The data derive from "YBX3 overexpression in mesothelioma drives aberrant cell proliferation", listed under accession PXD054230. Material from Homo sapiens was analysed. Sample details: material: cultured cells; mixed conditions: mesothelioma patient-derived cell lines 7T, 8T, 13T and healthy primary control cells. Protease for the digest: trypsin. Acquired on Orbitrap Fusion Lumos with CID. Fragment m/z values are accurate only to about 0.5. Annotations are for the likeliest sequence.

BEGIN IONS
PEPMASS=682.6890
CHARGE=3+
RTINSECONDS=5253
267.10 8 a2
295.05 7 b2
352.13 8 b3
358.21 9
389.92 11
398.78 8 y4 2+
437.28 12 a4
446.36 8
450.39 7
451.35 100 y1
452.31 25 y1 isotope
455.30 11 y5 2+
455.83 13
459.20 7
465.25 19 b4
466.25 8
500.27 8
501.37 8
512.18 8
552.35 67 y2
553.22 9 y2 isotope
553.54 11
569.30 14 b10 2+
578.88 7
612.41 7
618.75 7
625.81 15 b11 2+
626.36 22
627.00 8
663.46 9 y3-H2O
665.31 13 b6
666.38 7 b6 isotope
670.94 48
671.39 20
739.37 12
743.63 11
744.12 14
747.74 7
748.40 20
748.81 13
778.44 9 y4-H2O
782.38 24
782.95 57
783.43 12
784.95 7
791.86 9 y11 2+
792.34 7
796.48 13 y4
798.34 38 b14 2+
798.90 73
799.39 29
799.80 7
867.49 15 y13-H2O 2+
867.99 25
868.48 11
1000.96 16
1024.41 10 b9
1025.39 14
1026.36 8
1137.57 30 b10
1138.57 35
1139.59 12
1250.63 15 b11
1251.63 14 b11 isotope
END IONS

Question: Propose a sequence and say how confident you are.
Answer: MYGISLC(cam)QAILDETK(tmtpro)
Conf.: 99%

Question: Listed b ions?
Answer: b2, b3, b4, b6, b9, b10, b11 and b14.

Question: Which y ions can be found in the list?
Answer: y1, y2, y4, y5 and y11.

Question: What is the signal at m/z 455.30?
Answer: Ion: y5 2+. m/z: 455.30. Corresponds to the last 5 residues (LDETK), charge 2+.

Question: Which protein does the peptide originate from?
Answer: Annexin A1 (ANXA1, P04083), residues 318 to 332.